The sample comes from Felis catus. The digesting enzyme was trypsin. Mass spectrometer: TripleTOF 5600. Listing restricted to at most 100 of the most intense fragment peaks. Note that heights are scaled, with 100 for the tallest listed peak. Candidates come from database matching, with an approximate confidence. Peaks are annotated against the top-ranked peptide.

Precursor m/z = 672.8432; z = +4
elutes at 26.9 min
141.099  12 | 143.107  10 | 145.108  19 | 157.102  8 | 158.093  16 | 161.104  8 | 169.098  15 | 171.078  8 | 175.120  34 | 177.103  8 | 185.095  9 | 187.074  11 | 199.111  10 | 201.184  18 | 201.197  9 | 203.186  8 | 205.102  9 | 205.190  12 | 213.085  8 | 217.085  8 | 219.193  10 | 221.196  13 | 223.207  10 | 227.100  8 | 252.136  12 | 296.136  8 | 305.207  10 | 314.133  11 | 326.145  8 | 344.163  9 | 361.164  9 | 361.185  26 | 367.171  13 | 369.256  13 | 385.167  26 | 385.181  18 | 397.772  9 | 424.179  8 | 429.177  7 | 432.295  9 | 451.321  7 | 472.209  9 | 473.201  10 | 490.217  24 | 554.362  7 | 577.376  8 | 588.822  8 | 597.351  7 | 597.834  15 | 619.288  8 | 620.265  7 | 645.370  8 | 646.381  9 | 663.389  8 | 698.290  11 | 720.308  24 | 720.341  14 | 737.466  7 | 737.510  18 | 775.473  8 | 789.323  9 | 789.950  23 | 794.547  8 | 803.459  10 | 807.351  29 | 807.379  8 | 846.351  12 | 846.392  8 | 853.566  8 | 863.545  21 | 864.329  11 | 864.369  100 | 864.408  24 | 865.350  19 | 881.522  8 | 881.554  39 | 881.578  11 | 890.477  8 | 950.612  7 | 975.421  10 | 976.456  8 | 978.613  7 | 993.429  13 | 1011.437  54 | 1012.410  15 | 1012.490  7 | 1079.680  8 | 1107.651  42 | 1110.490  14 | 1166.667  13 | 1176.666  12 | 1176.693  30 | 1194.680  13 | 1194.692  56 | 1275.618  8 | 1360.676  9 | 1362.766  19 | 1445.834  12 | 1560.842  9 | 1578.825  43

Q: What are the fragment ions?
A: y1 at 175.12 | y3 at 361.19 | y4 at 490.22 | y6 at 720.31 | y7 at 807.35 | y8 at 864.37 | y9 at 1011.44 | y10 at 1110.49 | b1 at 737.51 | b1(2+) at 369.26 | b2 at 794.55 | b2(2+) at 397.77 | b3 at 881.58 | b4 at 978.61 | b5 at 1107.65 | b6 at 1194.69 | b7(2+) at 646.38 | b8 at 1362.77 | y1-NH3 at 158.09 | y4-H2O at 472.21 | y4-NH3 at 473.20 | y7-H2O at 789.32 | y8-H2O at 846.35 | y8-NH3(2+) at 424.18 | y9-H2O at 993.43 | b3-H2O at 863.55 | b6-H2O at 1176.69 | b9-H2O at 1445.83 | b10-H2O at 1560.84 | a3 at 853.57 | int(PA) at 169.10 | int(PE) at 227.10 | int(SPE) at 314.13

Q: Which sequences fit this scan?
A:
1. [+304.2054]-K[+304.2054]GSPESPATDVFGSTEEGER	confident, 99%

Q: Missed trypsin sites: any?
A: 1 left uncut: after K1.

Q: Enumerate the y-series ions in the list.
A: y1, y3, y4, y6, y7, y8, y9 and y10.

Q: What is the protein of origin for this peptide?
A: PCI domain-containing protein (PSMD12, A0ABI8A307), residues 412 to 431.

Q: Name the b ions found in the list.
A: b1, b2, b3, b4, b5, b6, b7 and b8.